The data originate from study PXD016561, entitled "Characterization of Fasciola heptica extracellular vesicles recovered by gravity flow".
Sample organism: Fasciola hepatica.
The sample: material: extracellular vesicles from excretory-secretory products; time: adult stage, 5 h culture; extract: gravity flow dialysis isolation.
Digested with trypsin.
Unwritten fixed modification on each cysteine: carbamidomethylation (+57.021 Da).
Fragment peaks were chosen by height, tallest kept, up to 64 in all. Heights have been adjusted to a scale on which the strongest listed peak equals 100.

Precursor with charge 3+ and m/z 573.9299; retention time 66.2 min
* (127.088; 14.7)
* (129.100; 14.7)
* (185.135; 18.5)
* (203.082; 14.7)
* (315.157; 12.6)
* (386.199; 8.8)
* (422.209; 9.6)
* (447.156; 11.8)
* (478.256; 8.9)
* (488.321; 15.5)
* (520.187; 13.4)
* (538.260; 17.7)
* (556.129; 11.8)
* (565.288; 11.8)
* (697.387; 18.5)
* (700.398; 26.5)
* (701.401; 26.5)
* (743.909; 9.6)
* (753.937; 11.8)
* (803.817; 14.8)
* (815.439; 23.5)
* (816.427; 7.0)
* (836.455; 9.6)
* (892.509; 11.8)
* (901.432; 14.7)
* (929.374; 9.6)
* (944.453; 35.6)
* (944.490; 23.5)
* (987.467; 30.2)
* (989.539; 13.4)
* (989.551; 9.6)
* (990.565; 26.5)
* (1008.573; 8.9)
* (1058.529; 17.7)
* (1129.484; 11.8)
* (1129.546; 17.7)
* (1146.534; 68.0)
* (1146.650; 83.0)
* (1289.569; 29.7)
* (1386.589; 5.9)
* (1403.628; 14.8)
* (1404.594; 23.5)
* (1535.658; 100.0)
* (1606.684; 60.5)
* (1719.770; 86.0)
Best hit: IAMDCAASEFYKEGK (0.99)
PTMs: only the fixed ones
Theoretical neutral mass: 1718.7644 Da
Precursor mass error: +2.0 ppm
Matched intensity: 39%
Protein match: Enolase (ENO, Q27655)
Residues: 241-255
Neutral mass: 1718.768 Da
Fragment annotation:
- 1535.658: y13
- 1719.770: precursor
- 1606.684: y14
- 987.467: y8
- 1289.569: y11
- 1404.594: y12
- 1129.546: y10
- 1058.529: y9
- 129.100: y1-H2O
- 565.288: y10^2+
- 386.199: y6^2+
- 1386.589: y12-H2O